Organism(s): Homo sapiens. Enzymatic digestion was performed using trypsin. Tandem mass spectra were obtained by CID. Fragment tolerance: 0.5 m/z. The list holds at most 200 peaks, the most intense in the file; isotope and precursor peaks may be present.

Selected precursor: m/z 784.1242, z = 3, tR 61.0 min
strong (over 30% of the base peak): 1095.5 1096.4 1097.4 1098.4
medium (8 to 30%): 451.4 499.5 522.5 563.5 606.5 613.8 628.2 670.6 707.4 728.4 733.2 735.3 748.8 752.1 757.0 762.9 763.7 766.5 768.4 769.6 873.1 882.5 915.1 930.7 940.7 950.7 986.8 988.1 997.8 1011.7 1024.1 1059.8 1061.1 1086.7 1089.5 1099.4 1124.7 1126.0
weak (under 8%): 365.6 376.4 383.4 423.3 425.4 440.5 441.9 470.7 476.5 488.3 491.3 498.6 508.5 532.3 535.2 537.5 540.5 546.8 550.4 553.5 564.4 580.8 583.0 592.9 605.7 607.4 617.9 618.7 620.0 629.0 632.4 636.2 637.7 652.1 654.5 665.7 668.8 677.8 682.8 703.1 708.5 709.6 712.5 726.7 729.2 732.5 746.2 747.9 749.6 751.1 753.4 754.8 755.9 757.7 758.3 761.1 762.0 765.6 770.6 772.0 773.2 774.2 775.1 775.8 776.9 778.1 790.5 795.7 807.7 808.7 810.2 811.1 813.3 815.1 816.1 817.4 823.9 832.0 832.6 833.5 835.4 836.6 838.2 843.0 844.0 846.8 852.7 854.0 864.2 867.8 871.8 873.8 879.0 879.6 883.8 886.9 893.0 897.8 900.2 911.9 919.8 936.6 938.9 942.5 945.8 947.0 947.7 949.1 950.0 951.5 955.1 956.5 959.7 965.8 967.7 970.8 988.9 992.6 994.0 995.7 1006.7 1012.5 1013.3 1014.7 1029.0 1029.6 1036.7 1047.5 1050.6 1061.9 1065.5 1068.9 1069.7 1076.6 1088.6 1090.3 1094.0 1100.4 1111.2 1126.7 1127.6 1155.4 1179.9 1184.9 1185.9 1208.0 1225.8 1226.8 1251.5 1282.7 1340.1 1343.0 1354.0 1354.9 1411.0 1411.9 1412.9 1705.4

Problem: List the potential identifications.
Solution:
- [+304.2071]-ADDYIEITGAGGK[+304.2071]K[+304.2071] - 0.99

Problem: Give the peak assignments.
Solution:
451.4 y1
940.7 y3
997.8 y4
499.5 y4^2+
1068.9 y5
670.6 y8^2+
735.3 y9^2+
873.1 y11^2+
930.7 y12^2+
988.1 y13^2+
491.3 b2
606.5 b3
769.6 b4
882.5 b5
1011.7 b6
1124.7 b7
1225.8 b8
1282.7 b9
950.7 b13^2+
613.8 b8^2+ or y7^2+
607.4 b3 isotope
770.6 b4 isotope
1012.5 b6 isotope

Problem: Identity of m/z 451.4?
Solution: The signal at m/z 451.4 corresponds to y1, namely the last residue (K), charge 1+.